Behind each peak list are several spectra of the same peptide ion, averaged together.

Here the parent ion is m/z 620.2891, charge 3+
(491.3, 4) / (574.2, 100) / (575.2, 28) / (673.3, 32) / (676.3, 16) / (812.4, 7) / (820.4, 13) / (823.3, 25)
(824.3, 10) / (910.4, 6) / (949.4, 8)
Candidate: DYLLM(ox)EEEFVAAQER [fairly confident, 90%]
Molecular formula: C81H123N19O29S
Order not fixed by the main ion series: D1-E7, A11-R15
Interpreted peaks:
(491.3, 4) [?] / (574.2, 100) [y5] / (575.2, 28) [y5 M+1] / (673.3, 32) [y6] / (676.3, 16) [?] / (812.4, 7) [?] / (820.4, 13) [y7] / (823.3, 25) [?]
(824.3, 10) [?] / (910.4, 6) [b7] / (949.4, 8) [y8]

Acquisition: The biological material was derived from Zea mays. Fragmentation used: HCD. Low-resolution MS/MS; allow 0.5 m/z on fragment masses.